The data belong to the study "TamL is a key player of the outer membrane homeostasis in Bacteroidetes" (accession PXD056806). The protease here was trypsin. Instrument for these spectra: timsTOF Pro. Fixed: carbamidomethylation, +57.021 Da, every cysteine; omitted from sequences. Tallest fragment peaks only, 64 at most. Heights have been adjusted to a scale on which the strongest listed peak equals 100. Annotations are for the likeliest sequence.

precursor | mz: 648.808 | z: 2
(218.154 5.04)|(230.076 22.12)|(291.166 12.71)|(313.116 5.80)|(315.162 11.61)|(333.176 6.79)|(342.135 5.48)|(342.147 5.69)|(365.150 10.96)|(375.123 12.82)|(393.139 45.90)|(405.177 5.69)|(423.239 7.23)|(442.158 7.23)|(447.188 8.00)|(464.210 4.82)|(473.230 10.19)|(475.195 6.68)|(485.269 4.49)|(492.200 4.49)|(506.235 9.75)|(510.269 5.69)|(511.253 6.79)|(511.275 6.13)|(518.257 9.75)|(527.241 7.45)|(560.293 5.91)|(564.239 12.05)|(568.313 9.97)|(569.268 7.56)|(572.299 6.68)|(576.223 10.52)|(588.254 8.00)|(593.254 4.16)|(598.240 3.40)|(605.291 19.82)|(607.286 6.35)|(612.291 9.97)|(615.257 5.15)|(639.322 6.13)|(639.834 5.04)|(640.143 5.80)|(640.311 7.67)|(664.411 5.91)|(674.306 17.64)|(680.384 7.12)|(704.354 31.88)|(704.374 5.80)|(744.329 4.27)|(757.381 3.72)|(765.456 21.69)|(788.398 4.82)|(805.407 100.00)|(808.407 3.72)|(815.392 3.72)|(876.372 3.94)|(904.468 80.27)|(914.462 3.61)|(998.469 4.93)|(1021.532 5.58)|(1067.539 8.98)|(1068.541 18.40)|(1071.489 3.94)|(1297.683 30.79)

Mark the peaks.
y2 218.154, y3 333.176, y5 518.257, y6 605.291, y7 704.354, y8 805.407, y9 904.468, y10 1067.539, b2 230.076, b3 393.139, b4 492.200, b5 593.254, y3-H2O 315.162, y6-NH3 588.254, b3-H2O 375.123, b5-NH3 576.223, b6-H2O 674.306, b8-NH3 876.372, a3 365.150, a4 464.210

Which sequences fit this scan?
DNYVTVSNADAK (confidence 99%)